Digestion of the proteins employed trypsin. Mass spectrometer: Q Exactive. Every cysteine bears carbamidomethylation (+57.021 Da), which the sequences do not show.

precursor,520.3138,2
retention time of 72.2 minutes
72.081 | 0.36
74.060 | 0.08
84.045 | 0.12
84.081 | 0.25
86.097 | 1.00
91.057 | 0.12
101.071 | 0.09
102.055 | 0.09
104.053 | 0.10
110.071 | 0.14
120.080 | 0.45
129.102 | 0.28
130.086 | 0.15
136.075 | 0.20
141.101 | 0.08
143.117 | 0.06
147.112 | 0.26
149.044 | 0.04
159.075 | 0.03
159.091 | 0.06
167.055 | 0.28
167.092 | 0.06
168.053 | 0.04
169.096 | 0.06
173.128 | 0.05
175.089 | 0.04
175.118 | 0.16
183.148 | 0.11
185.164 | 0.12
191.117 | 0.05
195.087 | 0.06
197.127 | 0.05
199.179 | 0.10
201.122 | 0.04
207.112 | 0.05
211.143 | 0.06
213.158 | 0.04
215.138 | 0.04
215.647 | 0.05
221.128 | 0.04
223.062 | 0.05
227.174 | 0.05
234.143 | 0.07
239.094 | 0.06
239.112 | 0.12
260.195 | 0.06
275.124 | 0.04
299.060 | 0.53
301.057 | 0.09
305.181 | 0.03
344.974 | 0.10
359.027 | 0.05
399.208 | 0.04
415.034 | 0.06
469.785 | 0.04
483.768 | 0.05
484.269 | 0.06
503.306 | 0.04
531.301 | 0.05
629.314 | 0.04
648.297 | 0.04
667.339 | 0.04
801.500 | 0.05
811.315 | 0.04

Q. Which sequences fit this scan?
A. THLSDIILK (high)

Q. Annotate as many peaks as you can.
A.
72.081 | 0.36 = unassigned
74.060 | 0.08 = a1
84.045 | 0.12 = unassigned
84.081 | 0.25 = imm K-NH3
86.097 | 1.00 = imm L/I
91.057 | 0.12 = unassigned
101.071 | 0.09 = unassigned
102.055 | 0.09 = unassigned
104.053 | 0.10 = unassigned
110.071 | 0.14 = imm H
120.080 | 0.45 = unassigned
129.102 | 0.28 = y1-H2O
130.086 | 0.15 = y1-NH3
136.075 | 0.20 = unassigned
141.101 | 0.08 = unassigned
143.117 | 0.06 = unassigned
147.112 | 0.26 = y1
149.044 | 0.04 = unassigned
159.075 | 0.03 = unassigned
159.091 | 0.06 = unassigned
167.055 | 0.28 = unassigned
167.092 | 0.06 = unassigned
168.053 | 0.04 = unassigned
169.096 | 0.06 = unassigned
173.128 | 0.05 = unassigned
175.089 | 0.04 = unassigned
175.118 | 0.16 = unassigned
183.148 | 0.11 = unassigned
185.164 | 0.12 = unassigned
191.117 | 0.05 = unassigned
195.087 | 0.06 = unassigned
197.127 | 0.05 = unassigned
199.179 | 0.10 = unassigned
201.122 | 0.04 = unassigned
207.112 | 0.05 = unassigned
211.143 | 0.06 = unassigned
213.158 | 0.04 = unassigned
215.138 | 0.04 = unassigned
215.647 | 0.05 = unassigned
221.128 | 0.04 = unassigned
223.062 | 0.05 = unassigned
227.174 | 0.05 = unassigned
234.143 | 0.07 = unassigned
239.094 | 0.06 = unassigned
239.112 | 0.12 = b2
260.195 | 0.06 = y2
275.124 | 0.04 = unassigned
299.060 | 0.53 = unassigned
301.057 | 0.09 = unassigned
305.181 | 0.03 = unassigned
344.974 | 0.10 = unassigned
359.027 | 0.05 = unassigned
399.208 | 0.04 = unassigned
415.034 | 0.06 = unassigned
469.785 | 0.04 = y8²⁺
483.768 | 0.05 = unassigned
484.269 | 0.06 = unassigned
503.306 | 0.04 = unassigned
531.301 | 0.05 = unassigned
629.314 | 0.04 = unassigned
648.297 | 0.04 = unassigned
667.339 | 0.04 = b6
801.500 | 0.05 = y7
811.315 | 0.04 = unassigned

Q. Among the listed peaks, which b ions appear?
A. b2 and b6.

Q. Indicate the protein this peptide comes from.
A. Protein RRP5 homolog (PDCD11, A0A671UAU2), residues 488 to 496.